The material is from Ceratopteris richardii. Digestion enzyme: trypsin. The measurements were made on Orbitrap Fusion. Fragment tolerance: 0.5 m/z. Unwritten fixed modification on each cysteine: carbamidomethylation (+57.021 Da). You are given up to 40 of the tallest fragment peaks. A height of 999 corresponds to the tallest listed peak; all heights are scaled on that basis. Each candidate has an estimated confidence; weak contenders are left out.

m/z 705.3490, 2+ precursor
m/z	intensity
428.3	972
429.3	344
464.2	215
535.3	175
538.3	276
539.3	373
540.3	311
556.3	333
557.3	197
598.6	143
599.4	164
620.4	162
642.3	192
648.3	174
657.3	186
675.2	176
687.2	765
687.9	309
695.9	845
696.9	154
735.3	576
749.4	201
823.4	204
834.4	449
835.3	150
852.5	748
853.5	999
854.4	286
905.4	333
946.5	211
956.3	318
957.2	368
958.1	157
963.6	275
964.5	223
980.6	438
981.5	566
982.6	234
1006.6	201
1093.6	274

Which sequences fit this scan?
1) SSAASTAVSIADAMK, confident, 99%

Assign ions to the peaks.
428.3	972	n/a
429.3	344	n/a
464.2	215	y4
535.3	175	y5
538.3	276	n/a
539.3	373	n/a
540.3	311	n/a
556.3	333	n/a
557.3	197	n/a
598.6	143	n/a
599.4	164	n/a
620.4	162	n/a
642.3	192	n/a
648.3	174	y6
657.3	186	b8-H2O
675.2	176	b8
687.2	765	n/a
687.9	309	n/a
695.9	845	n/a
696.9	154	n/a
735.3	576	y7
749.4	201	n/a
823.4	204	n/a
834.4	449	y8
835.3	150	y8 iso1
852.5	748	n/a
853.5	999	n/a
854.4	286	n/a
905.4	333	y9
946.5	211	b11
956.3	318	n/a
957.2	368	n/a
958.1	157	n/a
963.6	275	n/a
964.5	223	n/a
980.6	438	n/a
981.5	566	n/a
982.6	234	n/a
1006.6	201	y10
1093.6	274	y11